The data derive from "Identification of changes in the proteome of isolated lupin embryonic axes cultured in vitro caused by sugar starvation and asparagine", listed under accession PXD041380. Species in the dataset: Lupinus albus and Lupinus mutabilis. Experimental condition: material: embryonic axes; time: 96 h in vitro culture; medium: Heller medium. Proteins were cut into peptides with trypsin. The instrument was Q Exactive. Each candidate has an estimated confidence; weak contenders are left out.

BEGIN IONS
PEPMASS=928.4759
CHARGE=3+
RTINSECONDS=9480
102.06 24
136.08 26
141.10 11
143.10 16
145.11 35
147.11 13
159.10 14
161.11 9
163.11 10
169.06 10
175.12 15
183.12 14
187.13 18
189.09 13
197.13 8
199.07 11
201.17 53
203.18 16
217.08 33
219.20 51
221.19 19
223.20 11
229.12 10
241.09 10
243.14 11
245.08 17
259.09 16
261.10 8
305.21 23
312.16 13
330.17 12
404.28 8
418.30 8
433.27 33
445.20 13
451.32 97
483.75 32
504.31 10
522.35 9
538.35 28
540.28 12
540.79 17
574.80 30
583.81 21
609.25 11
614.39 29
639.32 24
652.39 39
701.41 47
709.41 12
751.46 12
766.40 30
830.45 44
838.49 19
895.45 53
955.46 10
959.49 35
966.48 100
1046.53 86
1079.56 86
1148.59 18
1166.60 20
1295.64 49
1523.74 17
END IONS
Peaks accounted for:
966.48: b6
451.32: y1
1079.56: b7
1046.53: y6
895.45: b5
1295.64: b9
701.41: y3
830.45: y4
959.49: y5
433.27: b1
766.40: b4
614.39: y2
136.08: imm. Y
305.21: whole tag
1166.60: b8
1148.59: b8-H2O
1523.74: b11
259.09: internal EE
445.20: internal SELD
243.14: internal EL
504.31: b2
Proposed sequence: [+304.2054]-QAFDEAISELDTLSEESYK[+304.2054] (confidence 0.99)
Mods: an iTRAQ 8-plex tag on the N-terminus and an iTRAQ 8-plex tag on K19; Chemical formula: C108[13C]14H191N27[15N]2O44; Theoretical neutral mass: 2782.4010 Da; Precursor error: +1.7 ppm; Bond coverage: 15 of 18; Source protein: Putative 14-3-3 protein (Lalb_Chr01g0005981, A0A6A4R5N4); Location: 197-215; Measured neutral mass: 2782.406 Da; Residues the ladder does not order: F3-D4, L10-D11, T12-L13